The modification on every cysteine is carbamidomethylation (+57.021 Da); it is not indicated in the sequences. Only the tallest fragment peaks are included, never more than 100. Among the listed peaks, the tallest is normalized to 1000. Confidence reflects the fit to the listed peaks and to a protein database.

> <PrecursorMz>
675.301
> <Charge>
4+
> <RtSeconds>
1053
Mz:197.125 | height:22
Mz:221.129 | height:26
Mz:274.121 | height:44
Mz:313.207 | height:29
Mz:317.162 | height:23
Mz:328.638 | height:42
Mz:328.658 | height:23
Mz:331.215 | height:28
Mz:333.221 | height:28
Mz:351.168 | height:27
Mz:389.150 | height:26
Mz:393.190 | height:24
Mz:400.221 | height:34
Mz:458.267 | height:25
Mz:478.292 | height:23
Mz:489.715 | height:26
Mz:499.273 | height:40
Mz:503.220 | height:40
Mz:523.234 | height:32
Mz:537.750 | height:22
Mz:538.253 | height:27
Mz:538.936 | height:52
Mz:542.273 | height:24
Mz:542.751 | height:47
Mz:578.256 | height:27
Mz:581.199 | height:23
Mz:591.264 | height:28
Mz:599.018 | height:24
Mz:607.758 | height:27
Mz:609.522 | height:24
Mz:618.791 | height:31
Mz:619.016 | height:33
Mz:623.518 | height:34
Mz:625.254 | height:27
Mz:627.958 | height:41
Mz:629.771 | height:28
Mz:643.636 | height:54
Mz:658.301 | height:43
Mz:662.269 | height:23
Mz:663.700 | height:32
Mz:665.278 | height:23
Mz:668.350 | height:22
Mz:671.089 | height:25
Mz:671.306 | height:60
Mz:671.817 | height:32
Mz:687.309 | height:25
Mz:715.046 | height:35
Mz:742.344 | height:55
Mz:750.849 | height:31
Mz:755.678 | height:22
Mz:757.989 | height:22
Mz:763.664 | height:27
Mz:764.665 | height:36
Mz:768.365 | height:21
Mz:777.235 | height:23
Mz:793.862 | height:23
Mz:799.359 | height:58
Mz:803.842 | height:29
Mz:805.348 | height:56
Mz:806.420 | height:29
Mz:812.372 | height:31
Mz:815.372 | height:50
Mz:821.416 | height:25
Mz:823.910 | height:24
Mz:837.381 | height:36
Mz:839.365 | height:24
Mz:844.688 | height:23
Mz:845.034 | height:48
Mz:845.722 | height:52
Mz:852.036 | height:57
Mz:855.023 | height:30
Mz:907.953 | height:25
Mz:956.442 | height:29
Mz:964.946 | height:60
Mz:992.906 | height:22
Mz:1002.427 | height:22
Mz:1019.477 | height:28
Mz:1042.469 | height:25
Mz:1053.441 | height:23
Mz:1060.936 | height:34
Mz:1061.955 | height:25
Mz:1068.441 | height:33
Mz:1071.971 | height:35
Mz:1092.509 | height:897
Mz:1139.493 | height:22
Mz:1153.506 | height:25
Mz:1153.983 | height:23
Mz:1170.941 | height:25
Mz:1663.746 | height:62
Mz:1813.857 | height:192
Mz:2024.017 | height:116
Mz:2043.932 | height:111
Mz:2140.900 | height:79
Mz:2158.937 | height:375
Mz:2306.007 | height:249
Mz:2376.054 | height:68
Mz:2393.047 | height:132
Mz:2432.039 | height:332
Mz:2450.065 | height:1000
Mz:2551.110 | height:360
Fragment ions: y9 (1092.509); y12^2 +HRD (750.849); y15 +AEI (1813.857); y16^2 +D (964.946); y16^3 (643.636); y18 +DD (2158.937); y19 +F (2306.007); y19^2 (1153.506); y20 +S (2393.047); y20^4 (599.018); y21 +G (2450.065); y22 +T (2551.110); b14^2 (803.842); y2-H2O (313.207); y4-H2O (499.273); y7-NH3 (815.372); y8-NH3^2 (489.715); y9-H2O^2 (537.750); y12-NH3^2 (742.344); y16-NH3^2 (956.442); y21-H2O (2432.039); a2 (221.129); y9-H2O^2 M+1 (538.253)
Interpretation: FTGSFDDDAEIHRDPYGEEADRR
Confidence in the match: very strong, 99%
Other possibilities: none found
Elemental formula: C114H164N34O43
Explained intensity: 61%
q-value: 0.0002
Protein match: Protein transport protein Sec16A (Sec16a, E9QAT4)
Location: 1339-1361
Taxon: Mus musculus

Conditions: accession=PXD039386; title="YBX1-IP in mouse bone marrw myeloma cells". The sample derives from Mus musculus. Sample details: material: bone marrow myeloma cells; treatment: immunoprecipitation with anti-YBX1 antibody; extract: YBX1 immunoprecipitate, in-gel trypsin digest. The sample was digested using trypsin. Instrument = Q Exactive HF; fragmentation = CID.